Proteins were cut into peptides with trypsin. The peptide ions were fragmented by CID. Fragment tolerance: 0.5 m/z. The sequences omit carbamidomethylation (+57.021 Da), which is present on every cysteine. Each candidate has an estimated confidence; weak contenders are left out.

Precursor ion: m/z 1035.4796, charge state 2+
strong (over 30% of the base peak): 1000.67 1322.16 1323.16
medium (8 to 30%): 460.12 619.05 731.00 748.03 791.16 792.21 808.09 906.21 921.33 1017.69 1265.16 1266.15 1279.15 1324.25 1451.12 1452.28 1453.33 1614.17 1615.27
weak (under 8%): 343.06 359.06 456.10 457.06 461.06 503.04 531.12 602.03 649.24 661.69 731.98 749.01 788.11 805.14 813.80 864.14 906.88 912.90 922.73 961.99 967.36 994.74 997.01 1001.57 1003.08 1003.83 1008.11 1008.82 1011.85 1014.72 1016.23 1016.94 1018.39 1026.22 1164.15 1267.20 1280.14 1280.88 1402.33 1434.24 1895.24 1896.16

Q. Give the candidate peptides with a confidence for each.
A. VENLYEGPM(+15.99)DDPYATAIR
ID confidence: high

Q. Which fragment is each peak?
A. 359.06 y_3, 460.12 y_4, 531.12 y_5, 791.16 y_7, 906.21 y_8, 1265.16 y_11, 1322.16 y_12, 661.69 y_12^2+, 808.09 y_14^2+, 864.14 y_15^2+, 921.33 y_16^2+, 343.06 b_3, 456.10 b_4, 619.05 b_5, 748.03 b_6, 805.14 b_7, 1164.15 b_10, 1279.15 b_11, 1003.08 y_9-H2O, 1434.24 y_13-NH3, 602.03 b_5-NH3, 731.00 b_6-NH3, 788.11 b_7-NH3, 1026.22 prec-H2O^2+, 461.06 y_4 M+1, 731.98 b_6-NH3 M+1, 749.01 b_6 M+1, 1266.15 y_11 M+1, 1280.14 b_11 M+1

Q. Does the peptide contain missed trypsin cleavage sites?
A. Count: 0.